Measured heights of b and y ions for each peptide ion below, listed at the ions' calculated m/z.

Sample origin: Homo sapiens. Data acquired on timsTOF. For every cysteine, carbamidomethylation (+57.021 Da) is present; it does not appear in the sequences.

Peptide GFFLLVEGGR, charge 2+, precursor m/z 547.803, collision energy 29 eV
289.162(28)(y3) 352.166(21)(b3) 418.204(100)(y4) 465.250(34)(b4) 517.273(48)(y5) 578.334(38)(b5) 630.357(95)(y6) 743.441(98)(y7)
890.509(64)(y8)

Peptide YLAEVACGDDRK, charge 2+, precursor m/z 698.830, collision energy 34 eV
348.192(32)(b3) 418.241(43)(y3) 477.234(45)(b4) 533.268(38)(y4) 576.303(14)(b5) 590.289(31)(y5) 647.340(26)(b6) 750.320(62)(y6)
821.357(100)(y7) 920.425(30)(y8) 1049.468(28)(y9) 1120.505(27)(y10) 1233.589(28)(y11)

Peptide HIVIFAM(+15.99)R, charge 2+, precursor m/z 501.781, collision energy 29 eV
251.150(100)(b2) 350.219(28)(b3) 393.191(31)(y3) 463.303(37)(b4) 540.260(14)(y4) 610.371(20)(b5) 653.344(30)(y5) 681.408(29)(b6)
752.412(49)(y6) 865.496(54)(y7)

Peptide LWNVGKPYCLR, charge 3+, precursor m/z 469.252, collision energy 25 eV
300.171(35)(b2) 354.679(45)(y5++) 447.237(51)(y7++) 496.771(36)(y8++) 513.282(19)(b4) 553.792(100)(y9++) 559.776(34)(b9++) 611.297(12)(y4)
646.832(66)(y10++) 698.398(12)(b6) 708.350(68)(y5) 893.466(33)(y7)

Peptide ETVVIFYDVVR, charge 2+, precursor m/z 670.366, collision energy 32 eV
429.234(52)(b4) 488.283(36)(y4) 651.346(43)(y5) 798.414(84)(y6) 911.499(100)(y7) 1010.567(33)(y8) 1109.635(10)(y9)

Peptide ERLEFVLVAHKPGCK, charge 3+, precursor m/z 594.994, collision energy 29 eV
399.208(60)(y7++) 444.253(71)(b7++) 448.742(65)(y8++) 461.218(100)(y4) 528.278(58)(b4) 589.313(62)(y5) 661.883(49)(b11++) 675.346(28)(b5)
710.409(63)(b12++) 726.372(57)(y6) 749.416(50)(y13++) 774.414(77)(b6) 797.409(45)(y7) 887.499(24)(b7) 896.477(48)(y8) 986.567(67)(b8)
1009.561(28)(y9) 1057.604(57)(b9)

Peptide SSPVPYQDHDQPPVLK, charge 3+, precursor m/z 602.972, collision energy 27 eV
371.193(29)(b4) 553.371(20)(y5) 670.336(27)(y11++) 718.862(100)(y12++) 768.396(30)(y13++) 816.923(23)(y14++) 1048.542(19)(y9) 1126.480(16)(b10)
1339.664(12)(y11)

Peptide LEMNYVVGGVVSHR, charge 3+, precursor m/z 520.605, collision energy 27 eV
243.134(15)(b2) 312.178(16)(y2) 356.198(21)(y7++) 374.174(22)(b3) 399.210(37)(y3) 405.733(31)(y8++) 455.267(14)(y9++) 488.217(29)(b4)
498.278(47)(y4) 536.799(32)(y10++) 593.820(25)(y11++) 597.347(13)(y5) 651.281(53)(b5) 654.368(61)(y6) 659.340(28)(y12++) 711.390(100)(y7)
723.862(13)(y13++) 750.349(22)(b6) 810.458(84)(y8) 906.439(16)(b8) 909.526(44)(y9) 963.460(16)(b9) 1072.590(18)(y10) 1186.633(23)(y11)

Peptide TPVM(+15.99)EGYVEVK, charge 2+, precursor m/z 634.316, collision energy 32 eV
298.176(42)(b3) 375.224(80)(y3) 445.212(33)(b4) 474.292(50)(y4) 574.254(30)(b5) 694.377(100)(y6) 794.339(55)(b7) 823.420(55)(y7)
893.407(77)(b8) 970.455(49)(y8) 1022.450(67)(b9) 1069.523(72)(y9) 1121.518(45)(b10)

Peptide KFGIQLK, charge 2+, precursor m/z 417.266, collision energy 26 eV
388.255(32)(y3) 446.276(20)(b4) 501.340(30)(y4) 558.361(78)(y5) 574.335(40)(b5) 687.419(20)(b6) 705.429(100)(y6)

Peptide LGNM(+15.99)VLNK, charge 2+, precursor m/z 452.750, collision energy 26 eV
374.240(6)(y3) 473.308(100)(y4) 531.260(39)(b5) 620.344(24)(y5) 644.344(43)(b6) 734.387(30)(y6) 758.387(36)(b7) 791.408(43)(y7)

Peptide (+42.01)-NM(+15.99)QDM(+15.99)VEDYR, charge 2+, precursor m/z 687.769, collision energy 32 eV
304.096(60)(b2) 338.182(66)(y2) 453.209(92)(y3) 547.182(60)(b4) 582.252(54)(y4) 681.320(64)(y5) 694.217(45)(b5) 793.286(100)(b6)
828.356(66)(y6) 922.328(75)(b7) 943.383(55)(y7) 1071.441(45)(y8)